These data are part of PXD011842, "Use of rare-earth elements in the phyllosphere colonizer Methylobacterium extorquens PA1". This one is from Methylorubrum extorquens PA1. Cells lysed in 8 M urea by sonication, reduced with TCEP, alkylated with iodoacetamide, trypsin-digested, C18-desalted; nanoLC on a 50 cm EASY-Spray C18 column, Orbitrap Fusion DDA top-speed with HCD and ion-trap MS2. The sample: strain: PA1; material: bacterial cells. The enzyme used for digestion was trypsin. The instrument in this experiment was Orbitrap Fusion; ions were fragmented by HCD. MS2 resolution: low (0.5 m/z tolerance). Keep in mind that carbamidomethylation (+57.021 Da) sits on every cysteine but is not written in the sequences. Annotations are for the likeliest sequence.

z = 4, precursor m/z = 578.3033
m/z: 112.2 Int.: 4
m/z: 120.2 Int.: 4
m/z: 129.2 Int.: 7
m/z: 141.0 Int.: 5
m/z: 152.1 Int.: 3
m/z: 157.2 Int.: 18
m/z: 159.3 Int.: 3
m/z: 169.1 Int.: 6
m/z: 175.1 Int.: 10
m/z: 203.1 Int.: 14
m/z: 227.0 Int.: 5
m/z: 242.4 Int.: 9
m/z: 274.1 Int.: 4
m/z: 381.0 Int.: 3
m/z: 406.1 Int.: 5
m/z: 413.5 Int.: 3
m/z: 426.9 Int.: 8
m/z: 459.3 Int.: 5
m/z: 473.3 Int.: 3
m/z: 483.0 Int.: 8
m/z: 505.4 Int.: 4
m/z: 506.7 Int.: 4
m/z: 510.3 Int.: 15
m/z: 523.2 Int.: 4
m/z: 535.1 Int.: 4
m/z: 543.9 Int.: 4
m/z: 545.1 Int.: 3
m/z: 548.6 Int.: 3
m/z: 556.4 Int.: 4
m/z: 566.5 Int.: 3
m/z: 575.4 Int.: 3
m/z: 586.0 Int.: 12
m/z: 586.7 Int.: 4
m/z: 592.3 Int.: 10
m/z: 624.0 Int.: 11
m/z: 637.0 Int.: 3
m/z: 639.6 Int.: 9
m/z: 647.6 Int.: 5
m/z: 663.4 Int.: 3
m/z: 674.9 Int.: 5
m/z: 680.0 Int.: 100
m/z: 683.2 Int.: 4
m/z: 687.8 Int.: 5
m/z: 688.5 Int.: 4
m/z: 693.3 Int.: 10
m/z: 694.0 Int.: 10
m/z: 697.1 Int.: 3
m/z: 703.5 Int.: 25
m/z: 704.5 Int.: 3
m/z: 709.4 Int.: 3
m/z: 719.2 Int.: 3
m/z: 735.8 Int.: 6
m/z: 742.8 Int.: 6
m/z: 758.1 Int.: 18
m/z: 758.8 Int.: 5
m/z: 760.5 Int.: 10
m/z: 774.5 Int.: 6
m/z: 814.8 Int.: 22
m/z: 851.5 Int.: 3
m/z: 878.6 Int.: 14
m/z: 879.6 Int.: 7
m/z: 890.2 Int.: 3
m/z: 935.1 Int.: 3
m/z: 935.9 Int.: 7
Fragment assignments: 175.1 y1; 406.1 y3; 535.1 y4; 592.3 y5; 663.4 y6; 760.5 y7; 637.0 y11++; 693.3 y12++; 758.1 y13++; 814.8 y14++; 878.6 y15++; 586.0 y15+++; 935.1 y16++; 624.0 y16+++; 680.0 y18+++; 703.5 y19+++; 203.1 b2; 274.1 b3; 157.2 y1-H2O
Best hit: SDAPALKIELNRLEPAGEACR
Estimated confidence: 99%
Mods: only the fixed ones
Theoretical neutral mass: 2309.1798 Da
Explained intensity: 57%
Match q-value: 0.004
Residues whose order the peaks leave open: S1-D2, P4-A5, N11-E14, A19-C20